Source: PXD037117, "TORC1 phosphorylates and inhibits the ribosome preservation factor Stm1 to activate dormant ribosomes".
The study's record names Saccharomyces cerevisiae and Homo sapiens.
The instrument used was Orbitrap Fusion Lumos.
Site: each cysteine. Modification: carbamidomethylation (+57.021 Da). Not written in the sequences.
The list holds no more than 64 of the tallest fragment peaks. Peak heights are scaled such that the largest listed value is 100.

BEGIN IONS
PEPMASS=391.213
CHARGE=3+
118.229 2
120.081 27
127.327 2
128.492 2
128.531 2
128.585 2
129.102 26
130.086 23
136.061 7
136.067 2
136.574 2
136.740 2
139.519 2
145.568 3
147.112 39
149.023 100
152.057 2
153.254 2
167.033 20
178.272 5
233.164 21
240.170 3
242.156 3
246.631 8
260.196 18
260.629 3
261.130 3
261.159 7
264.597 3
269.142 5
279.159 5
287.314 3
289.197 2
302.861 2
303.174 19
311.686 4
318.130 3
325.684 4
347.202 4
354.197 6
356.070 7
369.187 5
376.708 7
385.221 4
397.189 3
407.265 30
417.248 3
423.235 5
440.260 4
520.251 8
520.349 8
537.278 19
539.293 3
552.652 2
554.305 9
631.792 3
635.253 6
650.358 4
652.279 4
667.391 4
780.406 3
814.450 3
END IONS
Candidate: KKGS[Phospho]GNIFIK (confidence 99%)
PTMs: phosphorylation on S4
Intensity explained: 39%
Backbone bonds with an ion: 5 of 9
Stretches of unproven order: G3-N6
Peaks accounted for: imm(F) at 120.081 | b2++ at 129.102 | y1-NH3 at 130.086 | y1 at 147.112 | b2-NH3 at 240.170 | y2 at 260.196 | b6-NH3++ at 318.130 | y3 at 407.265 | b5-H3PO4 at 440.260 | y4 at 520.349 | b6-H3PO4 at 554.305 | b6-NH3 at 635.253 | b6 at 652.279 | b7-H3PO4 at 667.391 | b8-H3PO4 at 814.450